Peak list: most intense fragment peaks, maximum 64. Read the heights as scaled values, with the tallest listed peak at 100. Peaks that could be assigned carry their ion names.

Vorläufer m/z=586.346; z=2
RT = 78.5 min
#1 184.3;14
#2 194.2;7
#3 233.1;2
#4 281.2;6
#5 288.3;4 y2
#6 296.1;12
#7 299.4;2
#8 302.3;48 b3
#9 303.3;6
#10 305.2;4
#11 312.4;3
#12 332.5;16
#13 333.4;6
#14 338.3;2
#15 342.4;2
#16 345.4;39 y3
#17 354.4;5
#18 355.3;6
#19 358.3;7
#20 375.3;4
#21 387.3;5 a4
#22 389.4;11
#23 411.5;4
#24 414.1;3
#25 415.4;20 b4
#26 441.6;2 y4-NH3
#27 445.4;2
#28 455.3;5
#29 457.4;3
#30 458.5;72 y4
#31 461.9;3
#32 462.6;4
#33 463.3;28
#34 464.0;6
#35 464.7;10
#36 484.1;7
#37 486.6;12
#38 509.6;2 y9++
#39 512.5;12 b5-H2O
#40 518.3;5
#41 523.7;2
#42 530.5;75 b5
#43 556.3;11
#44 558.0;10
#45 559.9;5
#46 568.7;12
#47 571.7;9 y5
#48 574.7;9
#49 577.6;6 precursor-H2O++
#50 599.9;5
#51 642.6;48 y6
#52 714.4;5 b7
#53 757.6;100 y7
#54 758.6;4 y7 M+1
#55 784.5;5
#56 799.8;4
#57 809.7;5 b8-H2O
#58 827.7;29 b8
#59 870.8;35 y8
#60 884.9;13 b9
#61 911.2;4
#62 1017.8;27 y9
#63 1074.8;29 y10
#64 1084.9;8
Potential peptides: {"PGFLDAIIGIR": "99%"}
Calculated monoisotopic mass: 1170.6761 Da; Stretches of unproven order: I10-R11

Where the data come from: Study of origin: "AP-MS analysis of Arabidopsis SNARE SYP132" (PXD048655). The sample originates from Arabidopsis thaliana. Experimental condition: material: plasma membrane fraction, GFP-trap co-immunoprecipitate. Digestion protease: trypsin. Fragmentation: CID; instrument: LTQ Orbitrap Elite. Fragments were measured at unit resolution, so match them within 0.5 m/z.